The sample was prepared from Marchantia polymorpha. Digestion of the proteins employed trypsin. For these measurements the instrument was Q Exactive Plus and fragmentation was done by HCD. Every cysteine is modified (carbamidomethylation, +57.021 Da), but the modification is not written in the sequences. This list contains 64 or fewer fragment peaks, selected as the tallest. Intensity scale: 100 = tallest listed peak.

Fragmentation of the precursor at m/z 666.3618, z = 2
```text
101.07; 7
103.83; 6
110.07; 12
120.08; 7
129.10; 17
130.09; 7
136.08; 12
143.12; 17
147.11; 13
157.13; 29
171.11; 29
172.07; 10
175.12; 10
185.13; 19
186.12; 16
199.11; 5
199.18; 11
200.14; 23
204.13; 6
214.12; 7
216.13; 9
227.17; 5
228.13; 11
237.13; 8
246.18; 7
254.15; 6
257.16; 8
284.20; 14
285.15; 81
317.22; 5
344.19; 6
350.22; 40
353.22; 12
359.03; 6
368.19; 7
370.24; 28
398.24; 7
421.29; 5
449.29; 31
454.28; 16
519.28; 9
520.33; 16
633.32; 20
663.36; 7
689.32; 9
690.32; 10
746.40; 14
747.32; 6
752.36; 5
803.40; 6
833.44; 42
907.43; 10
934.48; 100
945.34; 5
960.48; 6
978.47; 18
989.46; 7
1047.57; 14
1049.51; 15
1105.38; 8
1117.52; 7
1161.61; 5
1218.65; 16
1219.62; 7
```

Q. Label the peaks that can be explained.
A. y1 (147.11); y2 (246.18); y5 (519.28); y6 (633.32); y7 (746.40); y8 (833.44); y9 (934.48); y10 (1047.57); y11 (1161.61); b2 (171.11); b3 (285.15); b4 (398.24); y1-H2O (129.10); y1-NH3 (130.09); a2 (143.12); a3 (257.16); a4 (370.24); internal GN (172.07); internal NI-CO (200.14); internal NI (228.13)

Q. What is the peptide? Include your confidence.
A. IGNITSLNGSEVK
Match confidence: near certain
Could also be: none found
Likely also present: GILAADESTGTIGK, 2+, precursor 666.86. Ions: y2 (204.13); b3 (284.20); y3 (317.22); y7 (663.36); y9 (907.43); y10 (978.47); y11 (1049.51)